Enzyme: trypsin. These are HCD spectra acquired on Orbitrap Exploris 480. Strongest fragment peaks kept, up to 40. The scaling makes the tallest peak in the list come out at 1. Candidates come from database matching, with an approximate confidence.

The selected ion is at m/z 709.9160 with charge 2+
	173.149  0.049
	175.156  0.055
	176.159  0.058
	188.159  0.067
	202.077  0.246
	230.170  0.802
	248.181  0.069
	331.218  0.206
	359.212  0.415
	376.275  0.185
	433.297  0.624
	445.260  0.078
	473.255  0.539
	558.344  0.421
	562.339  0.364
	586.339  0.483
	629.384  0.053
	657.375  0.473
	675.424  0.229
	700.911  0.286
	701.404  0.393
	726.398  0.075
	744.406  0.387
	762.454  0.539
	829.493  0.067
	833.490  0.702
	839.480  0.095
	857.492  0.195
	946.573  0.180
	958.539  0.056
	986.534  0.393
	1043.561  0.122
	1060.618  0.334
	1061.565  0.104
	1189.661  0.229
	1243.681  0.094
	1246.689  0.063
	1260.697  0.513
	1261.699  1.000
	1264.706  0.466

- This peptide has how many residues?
  Length: 9 residues.

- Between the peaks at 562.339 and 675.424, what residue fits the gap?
  The spacing comes out at 113.085. That corresponds to leucine or isoleucine (L/I), residue mass 113.084.

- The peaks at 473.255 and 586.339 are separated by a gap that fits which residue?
  The spacing comes out at 113.084. That corresponds to leucine or isoleucine (L/I), residue mass 113.084.

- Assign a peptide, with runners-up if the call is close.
  (tmt)-ENIASLEGK(tmt)
Match confidence: 99%
Close rivals: -

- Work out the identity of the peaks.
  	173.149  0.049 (n/a)
	175.156  0.055 (n/a)
	176.159  0.058 (n/a)
	188.159  0.067 (n/a)
	202.077  0.246 (n/a)
	230.170  0.802 (cleaved tag)
	248.181  0.069 (n/a)
	331.218  0.206 (a1)
	359.212  0.415 (b1)
	376.275  0.185 (y1)
	433.297  0.624 (y2)
	445.260  0.078 (a2)
	473.255  0.539 (b2)
	558.344  0.421 (a3)
	562.339  0.364 (y3)
	586.339  0.483 (b3)
	629.384  0.053 (a4)
	657.375  0.473 (b4)
	675.424  0.229 (y4)
	700.911  0.286 (p-H2O++)
	701.404  0.393 (p-NH3++)
	726.398  0.075 (b5-H2O)
	744.406  0.387 (b5)
	762.454  0.539 (y5)
	829.493  0.067 (a6)
	833.490  0.702 (y6)
	839.480  0.095 (b6-H2O)
	857.492  0.195 (b6)
	946.573  0.180 (y7)
	958.539  0.056 (a7)
	986.534  0.393 (b7)
	1043.561  0.122 (b8)
	1060.618  0.334 (y8)
	1061.565  0.104 (n/a)
	1189.661  0.229 (n/a)
	1243.681  0.094 (n/a)
	1246.689  0.063 (n/a)
	1260.697  0.513 (n/a)
	1261.699  1.000 (n/a)
	1264.706  0.466 (n/a)

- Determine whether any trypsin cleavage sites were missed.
  Zero.